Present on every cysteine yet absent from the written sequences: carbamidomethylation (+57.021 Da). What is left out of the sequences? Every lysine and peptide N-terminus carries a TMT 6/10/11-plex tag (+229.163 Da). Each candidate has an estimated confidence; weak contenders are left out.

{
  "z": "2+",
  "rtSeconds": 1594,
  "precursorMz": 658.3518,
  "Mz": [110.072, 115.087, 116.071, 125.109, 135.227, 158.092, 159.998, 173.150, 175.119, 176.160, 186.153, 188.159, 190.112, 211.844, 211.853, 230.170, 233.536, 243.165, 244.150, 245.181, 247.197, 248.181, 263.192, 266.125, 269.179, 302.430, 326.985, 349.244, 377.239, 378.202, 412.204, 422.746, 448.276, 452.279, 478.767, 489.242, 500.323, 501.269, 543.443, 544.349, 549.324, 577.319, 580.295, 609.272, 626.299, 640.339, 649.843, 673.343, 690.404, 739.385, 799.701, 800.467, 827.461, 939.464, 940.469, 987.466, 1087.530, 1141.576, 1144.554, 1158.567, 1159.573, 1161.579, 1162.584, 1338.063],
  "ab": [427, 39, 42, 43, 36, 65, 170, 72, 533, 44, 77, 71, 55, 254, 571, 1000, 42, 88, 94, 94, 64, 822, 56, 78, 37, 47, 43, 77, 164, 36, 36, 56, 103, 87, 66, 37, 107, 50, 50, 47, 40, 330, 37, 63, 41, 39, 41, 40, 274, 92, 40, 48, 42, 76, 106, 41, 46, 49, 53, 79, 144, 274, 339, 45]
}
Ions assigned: 175.119 -> y1, 489.242 -> y4, 626.299 -> y5, 739.385 -> y6, 939.464 -> y8, 377.239 -> b1, 448.276 -> b2, 577.319 -> b3, 690.404 -> b4, 827.461 -> b5, 1141.576 -> b8, 158.092 -> y1-NH3, 609.272 -> y5-NH3, 349.244 -> a1, 549.324 -> a3, 649.843 -> p-NH3^2, 110.072 -> immonium H, 230.170 -> intact tag
Assignment: FAELHQADR (firm)
Precursor error: +0.5 ppm | Bond coverage: 6 of 8 | Neutral mass: 1314.689 Da | Residues whose order the peaks leave open: Q6-D8

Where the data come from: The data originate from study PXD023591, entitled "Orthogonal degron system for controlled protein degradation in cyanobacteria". Origin (species): Synechococcus elongatus PCC 7942 = FACHB-805. Acetone precipitation, TFE-assisted reduction/alkylation, trypsin/LysC digestion, C18 StageTip cleanup, TMT labelling and pooling; nanoLC C18 125-min gradient on Q Exactive HF-X, top-15 HCD DDA. Recorded for this sample: strain: PCC 7942; method: TMT labelling, nanoLC-MS/MS Q Exactive HF-X, HCD DDA; mixed conditions: uninduced, 2 h induced, 4 h induced degron system (3 replicates each). Digested with trypsin.